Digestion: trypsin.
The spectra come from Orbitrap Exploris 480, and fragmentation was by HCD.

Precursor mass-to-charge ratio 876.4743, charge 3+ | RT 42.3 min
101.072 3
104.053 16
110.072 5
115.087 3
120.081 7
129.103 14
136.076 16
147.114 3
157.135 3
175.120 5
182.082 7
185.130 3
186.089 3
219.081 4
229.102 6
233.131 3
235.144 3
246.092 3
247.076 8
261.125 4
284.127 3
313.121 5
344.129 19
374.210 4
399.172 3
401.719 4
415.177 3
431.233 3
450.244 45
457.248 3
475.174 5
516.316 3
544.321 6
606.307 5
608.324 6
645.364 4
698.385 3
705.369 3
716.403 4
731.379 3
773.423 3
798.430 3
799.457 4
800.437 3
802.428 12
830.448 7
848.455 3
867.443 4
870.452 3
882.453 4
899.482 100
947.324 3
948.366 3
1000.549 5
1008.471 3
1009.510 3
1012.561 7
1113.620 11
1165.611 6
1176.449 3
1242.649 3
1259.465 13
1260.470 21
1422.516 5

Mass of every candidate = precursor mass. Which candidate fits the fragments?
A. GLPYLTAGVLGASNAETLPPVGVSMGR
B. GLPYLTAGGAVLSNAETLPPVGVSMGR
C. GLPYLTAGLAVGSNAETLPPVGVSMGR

Select B (GLPYLTAGGAVLSNAETLPPVGVSMGR).

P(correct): 99%
Labelled peaks: 104.053 = immonium M | 136.076 = immonium Y | 175.120 = y1 | 186.089 = int NA | 219.081 = int SM | 233.131 = int PY-28 | 261.125 = int PY | 374.210 = int LPY | 401.719 = y8^2 | 431.233 = b4 | 450.244 = y9^2 | 544.321 = b5 | 606.307 = y6 | 645.364 = b6 | 698.385 = b7-18 | 705.369 = y7 | 716.403 = b7 | 773.423 = b8 | 802.428 = y8 | 830.448 = b9 | 882.453 = y9-17 | 899.482 = y9 | 1000.549 = b11 | 1012.561 = y10 | 1113.620 = b12 | 1242.649 = y12